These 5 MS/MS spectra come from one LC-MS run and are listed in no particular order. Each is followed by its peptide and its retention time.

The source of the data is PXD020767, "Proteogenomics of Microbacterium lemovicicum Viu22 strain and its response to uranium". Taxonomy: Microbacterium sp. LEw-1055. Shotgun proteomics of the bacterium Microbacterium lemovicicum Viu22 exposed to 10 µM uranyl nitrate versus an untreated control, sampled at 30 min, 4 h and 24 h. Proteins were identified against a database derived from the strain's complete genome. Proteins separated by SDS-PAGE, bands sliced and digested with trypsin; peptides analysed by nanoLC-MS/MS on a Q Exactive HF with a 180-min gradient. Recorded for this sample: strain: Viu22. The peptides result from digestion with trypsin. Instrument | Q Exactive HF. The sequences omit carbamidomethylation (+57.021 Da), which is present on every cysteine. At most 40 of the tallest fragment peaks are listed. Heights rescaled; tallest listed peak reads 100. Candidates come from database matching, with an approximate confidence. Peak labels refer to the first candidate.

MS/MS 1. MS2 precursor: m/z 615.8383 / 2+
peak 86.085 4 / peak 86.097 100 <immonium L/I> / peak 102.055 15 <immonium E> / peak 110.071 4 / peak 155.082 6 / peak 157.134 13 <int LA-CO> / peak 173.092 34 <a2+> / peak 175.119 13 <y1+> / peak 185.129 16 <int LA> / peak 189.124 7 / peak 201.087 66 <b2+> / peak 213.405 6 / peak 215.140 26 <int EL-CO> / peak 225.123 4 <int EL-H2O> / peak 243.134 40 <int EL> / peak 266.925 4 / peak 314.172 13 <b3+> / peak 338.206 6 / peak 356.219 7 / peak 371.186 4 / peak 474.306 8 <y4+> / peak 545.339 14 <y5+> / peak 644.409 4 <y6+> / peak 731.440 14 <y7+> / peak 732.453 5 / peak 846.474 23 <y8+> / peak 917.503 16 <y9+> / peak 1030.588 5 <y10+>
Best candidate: AELADSVASVLR, 99%
Retention time: 77.4 min

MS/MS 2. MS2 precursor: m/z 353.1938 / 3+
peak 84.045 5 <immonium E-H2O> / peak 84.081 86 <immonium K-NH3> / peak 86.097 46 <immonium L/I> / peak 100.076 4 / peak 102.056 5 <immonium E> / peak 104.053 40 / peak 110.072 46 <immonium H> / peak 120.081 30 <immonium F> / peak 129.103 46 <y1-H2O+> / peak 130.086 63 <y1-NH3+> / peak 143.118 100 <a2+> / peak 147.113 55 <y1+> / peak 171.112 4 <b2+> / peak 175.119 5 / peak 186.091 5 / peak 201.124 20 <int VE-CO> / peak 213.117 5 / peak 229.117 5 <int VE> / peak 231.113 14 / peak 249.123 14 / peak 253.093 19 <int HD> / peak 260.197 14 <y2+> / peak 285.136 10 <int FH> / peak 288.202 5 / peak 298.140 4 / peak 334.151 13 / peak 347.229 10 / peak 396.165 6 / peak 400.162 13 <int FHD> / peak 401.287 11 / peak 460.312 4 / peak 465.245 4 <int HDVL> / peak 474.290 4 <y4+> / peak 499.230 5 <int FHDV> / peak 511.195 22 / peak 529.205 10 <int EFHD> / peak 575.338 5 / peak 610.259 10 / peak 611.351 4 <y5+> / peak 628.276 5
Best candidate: AVEFHDVLK, 98%
Retention time: 43.5 min

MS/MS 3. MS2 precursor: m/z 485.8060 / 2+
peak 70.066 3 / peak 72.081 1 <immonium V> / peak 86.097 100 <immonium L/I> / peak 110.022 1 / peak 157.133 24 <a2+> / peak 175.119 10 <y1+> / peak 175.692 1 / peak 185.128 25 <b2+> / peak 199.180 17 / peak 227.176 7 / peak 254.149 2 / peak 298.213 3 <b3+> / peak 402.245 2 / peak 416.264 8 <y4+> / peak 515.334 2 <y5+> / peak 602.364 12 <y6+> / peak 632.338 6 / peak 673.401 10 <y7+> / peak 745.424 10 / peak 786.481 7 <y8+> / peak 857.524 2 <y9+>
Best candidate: LALASVGALR, 99%
Retention time: 63.4 min

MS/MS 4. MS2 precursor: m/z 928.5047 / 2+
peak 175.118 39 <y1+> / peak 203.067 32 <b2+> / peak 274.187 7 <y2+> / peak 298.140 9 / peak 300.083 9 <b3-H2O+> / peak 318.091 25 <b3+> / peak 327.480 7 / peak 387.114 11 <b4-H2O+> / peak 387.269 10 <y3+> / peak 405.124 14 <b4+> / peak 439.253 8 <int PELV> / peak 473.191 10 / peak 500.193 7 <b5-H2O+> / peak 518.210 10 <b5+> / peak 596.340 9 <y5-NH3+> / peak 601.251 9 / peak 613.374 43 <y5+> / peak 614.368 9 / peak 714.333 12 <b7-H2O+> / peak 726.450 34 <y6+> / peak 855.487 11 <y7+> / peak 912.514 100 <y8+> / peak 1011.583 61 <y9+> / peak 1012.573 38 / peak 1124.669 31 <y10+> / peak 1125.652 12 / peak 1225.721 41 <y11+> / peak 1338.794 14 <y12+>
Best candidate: SDDSLLTLVGEIPELVR, 99%
Retention time: 138.2 min

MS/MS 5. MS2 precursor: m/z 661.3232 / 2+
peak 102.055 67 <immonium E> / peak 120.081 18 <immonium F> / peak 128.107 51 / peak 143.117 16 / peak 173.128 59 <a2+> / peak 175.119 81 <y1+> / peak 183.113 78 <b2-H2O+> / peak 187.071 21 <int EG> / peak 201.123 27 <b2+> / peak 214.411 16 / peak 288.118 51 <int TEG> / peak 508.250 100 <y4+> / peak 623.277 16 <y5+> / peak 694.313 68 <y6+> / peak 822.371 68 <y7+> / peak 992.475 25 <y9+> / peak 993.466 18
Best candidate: VTEGLQADFGER, 99%
Retention time: 52.1 min